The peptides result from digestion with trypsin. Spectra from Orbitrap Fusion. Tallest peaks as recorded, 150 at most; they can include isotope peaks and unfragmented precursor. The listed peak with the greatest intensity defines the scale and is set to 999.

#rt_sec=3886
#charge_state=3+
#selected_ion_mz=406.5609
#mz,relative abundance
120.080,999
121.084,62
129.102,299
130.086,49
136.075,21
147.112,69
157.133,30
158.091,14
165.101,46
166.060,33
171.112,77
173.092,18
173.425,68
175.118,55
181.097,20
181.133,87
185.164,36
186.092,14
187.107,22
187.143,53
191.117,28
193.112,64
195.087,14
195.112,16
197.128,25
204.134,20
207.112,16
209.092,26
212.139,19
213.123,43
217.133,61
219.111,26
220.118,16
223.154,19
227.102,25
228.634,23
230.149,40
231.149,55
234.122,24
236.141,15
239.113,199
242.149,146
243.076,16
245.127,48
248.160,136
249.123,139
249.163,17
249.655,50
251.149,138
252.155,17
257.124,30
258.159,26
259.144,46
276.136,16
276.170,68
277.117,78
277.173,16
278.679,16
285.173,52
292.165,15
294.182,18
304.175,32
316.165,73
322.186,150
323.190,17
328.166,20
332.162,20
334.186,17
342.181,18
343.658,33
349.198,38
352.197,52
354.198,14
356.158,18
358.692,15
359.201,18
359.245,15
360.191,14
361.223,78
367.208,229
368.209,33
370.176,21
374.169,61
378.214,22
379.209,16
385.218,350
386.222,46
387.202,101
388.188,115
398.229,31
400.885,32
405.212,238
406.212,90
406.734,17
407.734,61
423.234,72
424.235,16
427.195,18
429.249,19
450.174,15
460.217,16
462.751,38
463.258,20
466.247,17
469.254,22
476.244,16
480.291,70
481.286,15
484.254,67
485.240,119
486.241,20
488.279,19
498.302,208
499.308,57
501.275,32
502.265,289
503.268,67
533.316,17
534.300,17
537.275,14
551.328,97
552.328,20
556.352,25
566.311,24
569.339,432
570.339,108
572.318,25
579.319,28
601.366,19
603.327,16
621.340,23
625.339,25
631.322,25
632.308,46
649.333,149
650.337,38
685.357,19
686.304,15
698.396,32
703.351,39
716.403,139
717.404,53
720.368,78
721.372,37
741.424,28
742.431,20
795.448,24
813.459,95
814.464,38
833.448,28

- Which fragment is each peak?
  * 147.11 = y1 +K
* 248.16 = y2 +T
* 385.22 = y3 +H
* 193.11 = y3^2
* 498.30 = y4 +I
* 249.66 = y4^2
* 569.34 = y5 +A
* 285.17 = y5^2
* 716.40 = y6 +F
* 813.46 = y7 +P
* 276.17 = b2 +KF
* 502.27 = b4 +EP
* 649.33 = b5 +F
* 720.37 = b6 +A
* 833.45 = b7 +I
* 129.10 = y1-H2O
* 130.09 = y1-NH3
* 230.15 = y2-H2O
* 367.21 = y3-H2O
* 480.29 = y4-H2O
* 551.33 = y5-H2O
* 698.40 = y6-H2O
* 795.45 = y7-H2O
* 398.23 = y7-H2O^2
* 462.75 = y8-H2O^2
* 258.16 = b2-H2O
* 259.14 = b2-NH3
* 387.20 = b3-H2O
* 388.19 = b3-NH3
* 484.25 = b4-H2O
* 485.24 = b4-NH3
* 631.32 = b5-H2O
* 632.31 = b5-NH3
* 316.17 = b5-H2O^2
* 621.34 = a5
* 400.89 = prec-NH3^3
* 191.12 = int FA-CO
* 209.09 = int EP-H2O
* 217.13 = int PF-CO
* 219.11 = int FA
* 223.15 = int IH-CO
* 227.10 = int EP
* 239.11 = int HT
* 245.13 = int PF
* 249.12 = int FE-CO
* 251.15 = int IH
* 277.12 = int FE
* 322.19 = int AIH
* 334.19 = int IHT-H2O
* 352.20 = int IHT
* 356.16 = int FEP-H2O
* 374.17 = int FEP
* 423.23 = int AIHT
* 429.25 = int PFAI
* 469.25 = int FAIH
* 566.31 = int PFAIH
* 120.08 = immonium F
* 121.08 = immonium F+i
* 249.16 = y2+i
* 252.16 = int IH+i
* 277.17 = b2+i
* 323.19 = int AIH+i
* 368.21 = y3-H2O+i
* 386.22 = y3+i
* 424.24 = int AIHT+i
* 486.24 = b4-NH3+i
* 499.31 = y4+i
* 503.27 = b4+i
* 552.33 = y5-H2O+i
* 570.34 = y5+i
* 650.34 = b5+i
* 717.40 = y6+i
* 721.37 = b6+i
* 814.46 = y7+i

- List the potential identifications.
  KFEPFAIHTK (0.99)

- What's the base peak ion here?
  m/z 120.080 is assigned as immonium F, that is, the immonium ion of phenylalanine.